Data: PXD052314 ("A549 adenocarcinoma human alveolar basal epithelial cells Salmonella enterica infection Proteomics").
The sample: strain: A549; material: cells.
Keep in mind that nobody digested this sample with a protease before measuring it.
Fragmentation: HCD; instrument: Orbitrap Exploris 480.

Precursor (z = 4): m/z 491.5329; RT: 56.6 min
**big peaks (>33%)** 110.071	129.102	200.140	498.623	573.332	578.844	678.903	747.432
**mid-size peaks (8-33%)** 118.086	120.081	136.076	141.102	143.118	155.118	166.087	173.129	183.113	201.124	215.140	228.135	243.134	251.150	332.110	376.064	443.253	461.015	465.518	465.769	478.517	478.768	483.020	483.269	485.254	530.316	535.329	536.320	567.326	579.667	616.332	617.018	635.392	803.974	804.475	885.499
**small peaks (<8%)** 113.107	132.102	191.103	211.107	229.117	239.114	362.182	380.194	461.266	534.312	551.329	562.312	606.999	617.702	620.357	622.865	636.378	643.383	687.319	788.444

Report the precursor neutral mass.
In daltons, 1962.102, from (m/z − 1.00728) × 4.

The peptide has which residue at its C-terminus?
That is alanine (A).

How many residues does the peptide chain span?
The peptide has 18 residues.

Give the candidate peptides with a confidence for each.
NLELHSLSTGRLPRVVTA
Confidence: 99%
Next best: none

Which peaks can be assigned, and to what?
[(110.071, "immonium H"), (173.129, "internal SL-CO"), (183.113, "internal SL-H2O"), (191.103, "y2"), (200.140, "a2"), (201.124, "internal SL"), (211.107, "b2-NH3"), (215.140, "internal LE-CO"), (228.135, "b2"), (243.134, "internal LE"), (251.150, "internal LH"), (362.182, "internal ELH-H2O"), (380.194, "internal ELH"), (498.623, "y14 3+"), (535.329, "y10 2+"), (536.320, "y15 3+"), (578.844, "y11 2+"), (635.392, "y12 2+"), (678.903, "y13 2+"), (747.432, "y14 2+"), (803.974, "y15 2+"), (804.475, "y15 2+ 13C")]

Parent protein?
Proteasome subunit beta type-7 (PSMB7, Q99436, Homo sapiens), residues 105 to 122.

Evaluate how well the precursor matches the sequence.
The m/z calculates to 491.5325, so the error is +0.7 ppm.

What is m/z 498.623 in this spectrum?
The peak at m/z 498.623 belongs to y14 3+, i.e. the last 14 residues (HSLSTGRLPRVVTA), charge 3+.